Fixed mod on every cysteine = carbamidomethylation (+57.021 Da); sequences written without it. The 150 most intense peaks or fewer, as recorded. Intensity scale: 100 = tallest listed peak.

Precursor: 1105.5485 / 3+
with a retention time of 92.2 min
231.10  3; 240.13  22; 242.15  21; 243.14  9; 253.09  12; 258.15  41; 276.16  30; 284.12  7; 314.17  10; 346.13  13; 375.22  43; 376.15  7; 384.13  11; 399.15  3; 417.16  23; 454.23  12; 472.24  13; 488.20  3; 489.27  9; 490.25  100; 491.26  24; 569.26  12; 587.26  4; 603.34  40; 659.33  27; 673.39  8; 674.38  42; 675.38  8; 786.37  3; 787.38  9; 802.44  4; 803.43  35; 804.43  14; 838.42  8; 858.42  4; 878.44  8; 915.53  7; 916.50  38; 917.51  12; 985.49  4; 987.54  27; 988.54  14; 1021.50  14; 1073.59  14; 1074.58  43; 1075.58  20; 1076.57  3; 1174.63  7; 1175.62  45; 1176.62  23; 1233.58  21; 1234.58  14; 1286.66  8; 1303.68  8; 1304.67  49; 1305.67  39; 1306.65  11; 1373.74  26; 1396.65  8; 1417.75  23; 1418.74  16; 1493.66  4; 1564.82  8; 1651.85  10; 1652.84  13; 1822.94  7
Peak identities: y2 = 276.16, y3 = 375.22, y4 = 490.25, y5 = 603.34, y6 = 674.38, y7 = 803.43, y8 = 916.50, y9 = 987.54, y10 = 1074.58, y11 = 1175.62, y12 = 1304.67, y13 = 1417.75, y14 = 1564.82, y15 = 1651.85, b3 = 242.15, b5 = 472.24, b6 = 587.26, b8 = 786.37, b14 = 1493.66, y2-18 = 258.15, y12-18 = 1286.66, b5-18 = 454.23, b6-18 = 569.26, internal-TE = 231.10, internal-IE = 243.14, internal-ALE = 314.17, internal-TED = 346.13, internal-ATED = 417.16, y4 isotope = 491.26, y6 isotope = 675.38, y7 isotope = 804.43, y8 isotope = 917.51, y9 isotope = 988.54, y10 isotope = 1075.58, y11 isotope = 1176.62, y12 isotope = 1305.67
Putative peptide: AVATEDAQSYAEKEGLSFIETSALEALN[+0.9840]VEK (prob. 98%)
Elemental formula: C144H228N34O55
Theoretical neutral mass: 3313.6089 Da
Cleavages seen: 19 of 30
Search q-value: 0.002
Precursor neutral mass: 3313.624 Da
Residues whose order the peaks leave open: A1-A3, T4-E5, A7-Q8, S9-E14, G15-L16, E30-K31

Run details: Source species: Arabidopsis thaliana. Sample details: strain: Col-0; material: roots; treatment: naphthyl acetic acid; dose: 5 µM; time: 3 days after treatment (17 days growth); medium: 0.3x Murashige and Skoog, 1% sucrose, liquid; extract: anti-GFP co-immunoprecipitation of crosslinked microsomes. The digest was prepared with trypsin. MS/MS acquired on Q Exactive.